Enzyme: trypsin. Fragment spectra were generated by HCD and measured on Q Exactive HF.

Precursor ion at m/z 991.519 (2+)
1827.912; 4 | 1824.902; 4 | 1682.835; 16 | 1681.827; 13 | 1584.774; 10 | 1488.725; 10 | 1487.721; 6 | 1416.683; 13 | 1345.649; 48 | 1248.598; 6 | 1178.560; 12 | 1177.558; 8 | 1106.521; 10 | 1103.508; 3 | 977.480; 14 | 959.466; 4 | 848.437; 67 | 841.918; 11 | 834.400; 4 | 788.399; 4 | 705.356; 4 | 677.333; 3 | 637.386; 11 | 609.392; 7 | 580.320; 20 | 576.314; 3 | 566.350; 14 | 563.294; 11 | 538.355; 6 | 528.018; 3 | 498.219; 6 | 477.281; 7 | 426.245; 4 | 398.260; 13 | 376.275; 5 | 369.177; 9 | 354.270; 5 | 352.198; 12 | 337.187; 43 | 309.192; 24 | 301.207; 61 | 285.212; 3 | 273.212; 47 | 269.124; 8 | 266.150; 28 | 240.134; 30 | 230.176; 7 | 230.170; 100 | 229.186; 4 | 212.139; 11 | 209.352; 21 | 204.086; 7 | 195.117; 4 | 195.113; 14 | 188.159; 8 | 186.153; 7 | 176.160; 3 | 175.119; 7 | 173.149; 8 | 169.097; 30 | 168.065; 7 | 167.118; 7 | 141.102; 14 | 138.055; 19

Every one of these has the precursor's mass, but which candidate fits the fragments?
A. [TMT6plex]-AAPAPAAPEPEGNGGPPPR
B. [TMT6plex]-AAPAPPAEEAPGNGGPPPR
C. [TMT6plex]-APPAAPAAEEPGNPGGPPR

C fits best. Matches among the b and y ions: 8 for A, 9 for B and 17 for C.

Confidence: 0.99
Assignments:
int(PA-28): 141.102
int(PP-28): 167.118
int(PA): 169.097
y1: 175.119
int(PP): 195.113
whole tag: 230.170
int(PAA): 240.134
int(PPA): 266.150
int(PGN): 269.124
a1: 273.212
b1: 301.207
int(PPAA): 337.187
y3-17: 352.198
int(PAAE): 369.177
b2: 398.260
y4: 426.245
int(PAAEE): 498.219
a4: 538.355
y6-17: 563.294
b4: 566.350
y6: 580.320
a5: 609.392
b5: 637.386
y7-17: 677.333
y9: 848.437
y10-18: 959.466
y10: 977.480
y11: 1106.521
y12: 1177.558
y13: 1248.598
y14: 1345.649
y15: 1416.683
y16: 1487.721
y16 isotope: 1488.725
y17: 1584.774
y18: 1681.827
y18 isotope: 1682.835